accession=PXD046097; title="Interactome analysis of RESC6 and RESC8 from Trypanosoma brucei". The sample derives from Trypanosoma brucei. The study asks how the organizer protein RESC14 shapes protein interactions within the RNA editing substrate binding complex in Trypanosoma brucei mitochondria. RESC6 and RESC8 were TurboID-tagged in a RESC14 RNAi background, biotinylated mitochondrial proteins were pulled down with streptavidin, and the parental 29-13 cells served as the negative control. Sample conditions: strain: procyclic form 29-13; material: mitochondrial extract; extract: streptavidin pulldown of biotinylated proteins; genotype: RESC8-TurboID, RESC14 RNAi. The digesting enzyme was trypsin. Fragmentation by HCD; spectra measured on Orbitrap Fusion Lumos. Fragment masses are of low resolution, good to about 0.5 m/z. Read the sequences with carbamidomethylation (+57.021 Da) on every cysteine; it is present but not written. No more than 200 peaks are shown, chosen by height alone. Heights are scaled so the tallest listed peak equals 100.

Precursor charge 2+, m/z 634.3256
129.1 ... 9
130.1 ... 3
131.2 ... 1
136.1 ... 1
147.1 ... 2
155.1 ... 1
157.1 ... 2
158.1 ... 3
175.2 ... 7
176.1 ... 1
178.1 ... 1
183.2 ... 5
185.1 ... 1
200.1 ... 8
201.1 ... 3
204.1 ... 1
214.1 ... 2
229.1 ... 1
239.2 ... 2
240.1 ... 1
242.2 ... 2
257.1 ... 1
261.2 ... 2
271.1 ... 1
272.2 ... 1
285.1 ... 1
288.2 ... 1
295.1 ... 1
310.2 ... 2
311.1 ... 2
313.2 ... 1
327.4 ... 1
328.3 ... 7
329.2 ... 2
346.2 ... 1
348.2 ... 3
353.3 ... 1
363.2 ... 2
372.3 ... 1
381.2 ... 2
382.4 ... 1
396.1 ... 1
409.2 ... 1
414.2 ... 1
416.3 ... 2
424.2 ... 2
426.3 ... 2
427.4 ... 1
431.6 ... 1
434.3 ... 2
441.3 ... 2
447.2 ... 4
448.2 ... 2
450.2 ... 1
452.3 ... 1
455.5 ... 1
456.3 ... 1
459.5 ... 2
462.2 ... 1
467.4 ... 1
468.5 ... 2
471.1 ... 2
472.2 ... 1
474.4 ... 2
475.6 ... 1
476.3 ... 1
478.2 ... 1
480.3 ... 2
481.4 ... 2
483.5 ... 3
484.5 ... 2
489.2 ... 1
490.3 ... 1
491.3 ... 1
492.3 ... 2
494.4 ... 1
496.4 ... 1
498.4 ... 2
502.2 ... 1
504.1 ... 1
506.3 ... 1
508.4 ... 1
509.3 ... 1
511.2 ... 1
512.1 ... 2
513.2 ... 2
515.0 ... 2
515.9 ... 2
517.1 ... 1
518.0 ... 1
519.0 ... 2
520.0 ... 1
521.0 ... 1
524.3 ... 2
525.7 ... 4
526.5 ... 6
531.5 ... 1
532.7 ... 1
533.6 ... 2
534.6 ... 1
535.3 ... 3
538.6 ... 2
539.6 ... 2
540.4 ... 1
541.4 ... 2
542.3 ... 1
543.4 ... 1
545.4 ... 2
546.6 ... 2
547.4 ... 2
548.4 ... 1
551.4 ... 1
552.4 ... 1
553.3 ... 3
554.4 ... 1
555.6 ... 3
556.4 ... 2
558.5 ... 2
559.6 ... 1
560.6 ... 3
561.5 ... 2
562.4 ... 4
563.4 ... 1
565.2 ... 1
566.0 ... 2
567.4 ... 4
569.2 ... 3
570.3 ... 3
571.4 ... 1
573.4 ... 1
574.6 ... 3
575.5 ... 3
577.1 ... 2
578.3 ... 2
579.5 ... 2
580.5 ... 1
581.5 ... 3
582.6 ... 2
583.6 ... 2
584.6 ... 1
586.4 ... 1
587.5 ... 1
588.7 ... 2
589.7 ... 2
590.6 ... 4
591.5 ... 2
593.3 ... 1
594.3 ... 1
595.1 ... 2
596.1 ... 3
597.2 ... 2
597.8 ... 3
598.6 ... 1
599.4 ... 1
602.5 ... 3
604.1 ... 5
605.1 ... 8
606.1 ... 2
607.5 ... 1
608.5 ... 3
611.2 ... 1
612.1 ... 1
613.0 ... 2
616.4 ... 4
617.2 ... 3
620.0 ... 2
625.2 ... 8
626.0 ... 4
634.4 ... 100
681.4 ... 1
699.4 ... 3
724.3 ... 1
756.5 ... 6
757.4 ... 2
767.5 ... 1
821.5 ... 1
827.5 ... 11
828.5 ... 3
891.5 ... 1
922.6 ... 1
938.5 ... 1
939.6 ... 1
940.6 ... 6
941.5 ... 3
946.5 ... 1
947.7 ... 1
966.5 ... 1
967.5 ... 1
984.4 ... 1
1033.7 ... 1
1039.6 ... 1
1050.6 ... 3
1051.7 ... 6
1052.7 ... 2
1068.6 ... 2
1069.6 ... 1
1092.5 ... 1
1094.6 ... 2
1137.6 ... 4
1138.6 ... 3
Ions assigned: {"827.5": "y9", "129.1": "y1-H2O", "625.2": "p-H2O(2+)", "200.1": "b2", "328.3": "b3", "940.6": "y10", "756.5": "y8", "183.2": "b2-NH3", "447.2": "y5", "562.4": "y6", "828.5": "y9 iso1", "941.5": "y10 iso1", "699.4": "y7", "348.2": "y4", "757.4": "y8 iso1", "1068.6": "y11", "147.1": "y1", "441.3": "b4", "261.2": "y3", "448.2": "y5 iso1", "563.4": "y6 iso1", "1069.6": "y11 iso1", "494.4": "b5-H2O", "821.5": "b8", "204.1": "y2"}
Peptide: AQQLAGHDVSGGK (confident)
Elemental formula: C52H86N18O19 | Calculated mass: 1266.6317 Da | Cleavages seen: 11 of 12 | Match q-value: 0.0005 | Protein: Transmembrane protein (Tb07.29K4.730, Q57VR0) | Protein's organism: Trypanosoma brucei | Measured neutral mass: 1266.637 Da | Stretches of unproven order: A1-Q2